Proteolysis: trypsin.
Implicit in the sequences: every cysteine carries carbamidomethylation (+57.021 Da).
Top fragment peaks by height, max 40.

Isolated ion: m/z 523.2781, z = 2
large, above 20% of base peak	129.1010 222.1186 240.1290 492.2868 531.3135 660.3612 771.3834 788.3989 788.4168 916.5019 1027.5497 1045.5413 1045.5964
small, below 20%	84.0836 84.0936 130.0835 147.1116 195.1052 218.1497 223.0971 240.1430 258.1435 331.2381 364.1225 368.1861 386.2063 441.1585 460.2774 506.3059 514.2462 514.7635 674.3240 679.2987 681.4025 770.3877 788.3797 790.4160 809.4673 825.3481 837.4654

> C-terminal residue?
That is lysine (K).

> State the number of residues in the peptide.
9 residues long.

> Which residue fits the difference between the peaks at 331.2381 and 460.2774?
Observed 129.0393, residue mass 129.0426, matched to glutamate (E).

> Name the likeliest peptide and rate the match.
EKQEAELAK
Assignment confidence: 99%

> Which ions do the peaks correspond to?
147.1116 → y1
218.1497 → y2
331.2381 → y3
460.2774 → y4
531.3135 → y5
660.3612 → y6
788.4168 → y7
916.5019 → y8
258.1435 → b2
386.2063 → b3
129.1010 → y1-H2O
771.3834 → y7-NH3
368.1861 → b3-H2O
514.7635 → prec-NH3++

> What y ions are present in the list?
y1, y2, y3, y4, y5, y6, y7 and y8.

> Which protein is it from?
Cag pathogenicity island protein (HP0521, Q75X66, Helicobacter pylori), residues 427 to 435; it is shared, with other genes numbering 19.

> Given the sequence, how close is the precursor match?
The error is -3.3 ppm, given a calculated m/z of 523.2798.